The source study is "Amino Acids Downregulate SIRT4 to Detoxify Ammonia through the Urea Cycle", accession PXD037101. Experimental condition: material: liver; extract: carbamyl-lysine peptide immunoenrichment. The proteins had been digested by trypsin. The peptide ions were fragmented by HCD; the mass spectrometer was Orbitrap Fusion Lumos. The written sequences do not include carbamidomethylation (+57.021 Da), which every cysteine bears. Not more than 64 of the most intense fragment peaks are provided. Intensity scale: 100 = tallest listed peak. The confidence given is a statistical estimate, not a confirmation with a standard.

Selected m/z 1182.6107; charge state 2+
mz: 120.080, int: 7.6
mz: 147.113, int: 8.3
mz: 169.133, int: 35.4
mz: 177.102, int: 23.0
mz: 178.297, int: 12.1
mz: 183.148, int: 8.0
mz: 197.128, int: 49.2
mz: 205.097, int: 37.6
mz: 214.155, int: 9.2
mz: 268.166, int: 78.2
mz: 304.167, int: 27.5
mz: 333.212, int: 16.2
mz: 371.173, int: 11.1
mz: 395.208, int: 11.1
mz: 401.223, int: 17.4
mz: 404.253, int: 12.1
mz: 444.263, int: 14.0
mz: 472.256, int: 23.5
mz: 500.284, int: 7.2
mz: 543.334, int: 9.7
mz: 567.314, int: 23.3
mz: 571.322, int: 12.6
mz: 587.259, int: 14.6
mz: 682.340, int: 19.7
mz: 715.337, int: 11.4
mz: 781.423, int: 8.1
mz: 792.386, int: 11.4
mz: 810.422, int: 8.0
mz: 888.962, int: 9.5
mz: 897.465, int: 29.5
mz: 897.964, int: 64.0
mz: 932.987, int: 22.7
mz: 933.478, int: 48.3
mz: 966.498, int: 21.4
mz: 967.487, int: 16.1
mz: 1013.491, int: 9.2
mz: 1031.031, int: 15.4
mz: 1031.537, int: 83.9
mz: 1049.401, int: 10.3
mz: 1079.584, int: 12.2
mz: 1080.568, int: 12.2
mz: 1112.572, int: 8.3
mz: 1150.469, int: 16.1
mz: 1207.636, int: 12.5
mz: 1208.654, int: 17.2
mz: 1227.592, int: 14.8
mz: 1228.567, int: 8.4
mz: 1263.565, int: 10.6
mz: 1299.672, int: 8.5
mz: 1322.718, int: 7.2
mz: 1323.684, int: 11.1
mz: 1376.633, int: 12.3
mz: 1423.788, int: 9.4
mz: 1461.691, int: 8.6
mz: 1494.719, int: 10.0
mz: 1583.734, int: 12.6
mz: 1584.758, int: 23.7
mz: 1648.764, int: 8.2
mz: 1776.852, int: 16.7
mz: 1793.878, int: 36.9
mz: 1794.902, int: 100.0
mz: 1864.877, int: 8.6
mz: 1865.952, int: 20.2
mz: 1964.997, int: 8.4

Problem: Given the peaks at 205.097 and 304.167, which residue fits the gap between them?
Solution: The difference is 99.070, which corresponds to valine (V), residue mass 99.068.

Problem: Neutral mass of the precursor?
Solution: Computed: 2363.207 Da. Method: (m/z − 1.00728) × 2.

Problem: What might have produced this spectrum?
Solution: GFVPVAPICTDKINAVDYASVK
Estimated confidence: good, 90%

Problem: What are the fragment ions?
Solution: {"internal PVA": 268.166, "b2": 205.097, "y16": 1793.878, "y16++": 897.465, "b3": 304.167, "y5": 567.314, "a2": 177.102, "y17++": 932.987, "y9": 966.498, "y6": 682.340, "b4": 401.223, "y16-NH3": 1776.852, "y3": 333.212, "y19++": 1031.031, "b6": 571.322, "y20++": 1080.568, "y10": 1079.584, "y4": 404.253, "y14++": 792.386, "internal PIC": 371.173, "a6": 543.334, "y16-NH3++": 888.962, "y1": 147.113, "y7": 781.423, "immonium F": 120.080, "b5": 500.284, "y12": 1322.718}

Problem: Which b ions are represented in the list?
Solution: b2, b3, b4, b5 and b6.

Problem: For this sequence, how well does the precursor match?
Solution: The deviation from the calculated m/z of 1182.6170 is -5.4 ppm.

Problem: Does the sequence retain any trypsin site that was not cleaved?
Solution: No cut occurred after K12, so the count is 1.

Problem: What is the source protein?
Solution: Putative protein-lysine deacylase ABHD14B (Abhd14b, Q8VCR7), residues 130 to 151.